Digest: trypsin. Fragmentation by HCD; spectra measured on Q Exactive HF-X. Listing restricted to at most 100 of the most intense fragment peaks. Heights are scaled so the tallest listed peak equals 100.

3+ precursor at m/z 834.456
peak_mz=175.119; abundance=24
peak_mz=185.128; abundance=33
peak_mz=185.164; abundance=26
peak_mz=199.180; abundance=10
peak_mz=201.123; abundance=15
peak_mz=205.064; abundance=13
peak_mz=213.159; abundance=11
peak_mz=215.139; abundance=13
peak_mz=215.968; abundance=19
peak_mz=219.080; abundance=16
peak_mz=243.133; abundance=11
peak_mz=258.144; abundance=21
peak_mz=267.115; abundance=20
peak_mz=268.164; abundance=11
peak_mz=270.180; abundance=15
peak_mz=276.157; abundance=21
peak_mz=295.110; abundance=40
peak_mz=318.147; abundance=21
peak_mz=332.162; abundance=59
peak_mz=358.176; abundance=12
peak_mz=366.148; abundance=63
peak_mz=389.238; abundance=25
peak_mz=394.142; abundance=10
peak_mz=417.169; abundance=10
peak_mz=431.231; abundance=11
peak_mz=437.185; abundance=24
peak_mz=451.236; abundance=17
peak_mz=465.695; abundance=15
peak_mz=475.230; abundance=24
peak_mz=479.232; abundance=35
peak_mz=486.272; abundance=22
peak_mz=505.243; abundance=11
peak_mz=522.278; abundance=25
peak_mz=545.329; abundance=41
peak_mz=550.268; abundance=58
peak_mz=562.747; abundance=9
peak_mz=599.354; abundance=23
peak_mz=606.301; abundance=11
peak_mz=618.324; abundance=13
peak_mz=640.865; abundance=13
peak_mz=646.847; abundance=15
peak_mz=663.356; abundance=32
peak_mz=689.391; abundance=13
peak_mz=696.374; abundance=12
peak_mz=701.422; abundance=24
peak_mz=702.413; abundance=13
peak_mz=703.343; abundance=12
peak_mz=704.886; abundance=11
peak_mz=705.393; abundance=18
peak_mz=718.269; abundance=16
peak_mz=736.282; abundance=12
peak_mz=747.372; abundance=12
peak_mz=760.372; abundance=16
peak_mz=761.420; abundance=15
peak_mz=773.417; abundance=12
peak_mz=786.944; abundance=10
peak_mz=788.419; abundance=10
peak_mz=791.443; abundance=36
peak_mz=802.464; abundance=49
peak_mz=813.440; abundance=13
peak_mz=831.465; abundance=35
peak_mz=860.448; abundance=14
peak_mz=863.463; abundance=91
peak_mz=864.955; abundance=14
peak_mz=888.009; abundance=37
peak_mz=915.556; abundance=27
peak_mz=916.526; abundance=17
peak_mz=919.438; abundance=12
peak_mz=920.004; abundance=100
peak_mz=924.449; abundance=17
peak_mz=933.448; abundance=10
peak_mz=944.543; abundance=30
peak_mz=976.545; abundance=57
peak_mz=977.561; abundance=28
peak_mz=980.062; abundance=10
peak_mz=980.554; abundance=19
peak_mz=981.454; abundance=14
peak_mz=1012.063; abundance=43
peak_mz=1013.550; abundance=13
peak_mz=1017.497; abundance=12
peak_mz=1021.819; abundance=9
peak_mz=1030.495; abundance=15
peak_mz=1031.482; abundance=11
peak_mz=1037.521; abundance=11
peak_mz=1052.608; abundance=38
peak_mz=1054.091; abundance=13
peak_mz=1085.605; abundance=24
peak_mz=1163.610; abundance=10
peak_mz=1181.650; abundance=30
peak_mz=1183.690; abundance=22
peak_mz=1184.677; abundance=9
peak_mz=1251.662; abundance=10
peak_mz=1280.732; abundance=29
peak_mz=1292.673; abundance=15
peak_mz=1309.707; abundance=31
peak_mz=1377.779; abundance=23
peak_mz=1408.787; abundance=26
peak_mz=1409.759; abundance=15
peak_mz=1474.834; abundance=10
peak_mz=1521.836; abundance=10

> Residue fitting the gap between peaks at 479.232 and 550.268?
Between the peaks lies a gap of 71.036, matching alanine (A), for which the residue mass is 71.037.

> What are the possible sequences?
1. LAM[Oxidation]FAILGM[Oxidation]IVQEHITGVGVLEK	confident

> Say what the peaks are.
185.128 b2+, 185.164 internal-IV-CO, 205.064 internal-GM[Oxidation], 213.159 internal-IV, 215.139 internal-IT, 219.080 internal-AM[Oxidation], 243.133 internal-LE, 258.144 y2-H2O+, 267.115 internal-M[Oxidation]F-CO, 268.164 b3-CH4SO+, 270.180 internal-GVL, 276.157 y2+, 295.110 internal-M[Oxidation]F, 318.147 internal-LGM[Oxidation], 332.162 b3+, 366.148 internal-AM[Oxidation]F, 389.238 y3+, 431.231 internal-ILGM[Oxidation], 437.185 internal-AM[Oxidation]FA, 451.236 a4+, 479.232 b4+, 486.272 b5-CH4SO+, 545.329 y5+, 550.268 b5+, 599.354 b6-CH4SO+, 646.847 y12-NH3++, 663.356 b6+, 696.374 y13-NH3++, 701.422 y7+, 704.886 y13++, 705.393 y13++ isotope, 802.464 y8+, 831.465 y16-CH4SO++, 863.463 y16++, 888.009 y17-CH4SO++, 915.556 y9+, 920.004 y17++, 944.543 y18-CH4SO++, 976.545 y18++, 980.062 y19-CH4SO++, 1012.063 y19++, 1052.608 y10+, 1085.605 y20++, 1181.650 y11+, 1292.673 y12-NH3+, 1309.707 y12+, 1408.787 y13+

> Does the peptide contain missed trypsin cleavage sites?
None present.

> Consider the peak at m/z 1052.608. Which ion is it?
For m/z 1052.608, the assignment is y10+: the last 10 residues (HITGVGVLEK), charge 1+.

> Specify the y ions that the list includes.
y2, y3, y5, y7, y8, y9, y10, y11, y12, y13, y16, y17, y18, y19 and y20.